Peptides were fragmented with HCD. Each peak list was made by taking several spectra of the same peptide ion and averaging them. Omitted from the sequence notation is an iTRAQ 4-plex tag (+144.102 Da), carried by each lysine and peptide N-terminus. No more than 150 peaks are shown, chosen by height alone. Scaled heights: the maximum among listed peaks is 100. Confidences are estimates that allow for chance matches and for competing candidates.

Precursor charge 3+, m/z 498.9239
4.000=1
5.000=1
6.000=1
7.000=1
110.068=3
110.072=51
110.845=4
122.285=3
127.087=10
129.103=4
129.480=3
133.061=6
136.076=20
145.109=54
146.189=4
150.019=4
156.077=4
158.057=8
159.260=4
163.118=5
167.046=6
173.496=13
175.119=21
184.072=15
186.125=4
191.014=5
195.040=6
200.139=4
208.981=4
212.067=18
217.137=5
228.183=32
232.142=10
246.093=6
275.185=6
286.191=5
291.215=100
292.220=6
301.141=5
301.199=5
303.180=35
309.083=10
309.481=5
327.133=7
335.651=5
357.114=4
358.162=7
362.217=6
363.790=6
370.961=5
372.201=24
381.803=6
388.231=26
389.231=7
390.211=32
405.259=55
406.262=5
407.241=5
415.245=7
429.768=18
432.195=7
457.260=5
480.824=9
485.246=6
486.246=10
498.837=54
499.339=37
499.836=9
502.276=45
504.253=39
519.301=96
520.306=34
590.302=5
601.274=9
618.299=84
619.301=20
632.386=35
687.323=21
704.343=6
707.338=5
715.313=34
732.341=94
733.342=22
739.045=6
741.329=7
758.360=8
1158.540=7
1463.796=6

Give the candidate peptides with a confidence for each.
SASNNNMINNK (0.99)

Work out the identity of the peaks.
whole tag = 145.109 | b1 = 232.142 | int(NM) = 246.093 | a2 = 275.185 | y1 = 291.215 | y1 iso1 = 292.220 | b2 = 303.180 | a3 = 362.217 | b3-H2O = 372.201 | y2-NH3 = 388.231 | y2-NH3 iso1 = 389.231 | b3 = 390.211 | y2 = 405.259 | y2 iso1 = 406.262 | b4-H2O = 486.246 | y3-NH3 = 502.276 | b4 = 504.253 | y3 = 519.301 | y3 iso1 = 520.306 | a5 = 590.302 | b5-NH3 = 601.274 | b5 = 618.299 | b5 iso1 = 619.301 | y4 = 632.386 | a6 = 704.343 | b6-NH3 = 715.313 | b6 = 732.341 | b6 iso1 = 733.342

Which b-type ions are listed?
b1, b2, b3, b4, b5 and b6.

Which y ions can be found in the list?
y1, y2, y3 and y4.

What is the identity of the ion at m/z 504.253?
m/z 504.253 represents b4, namely the first 4 residues (SASN), charge 1+.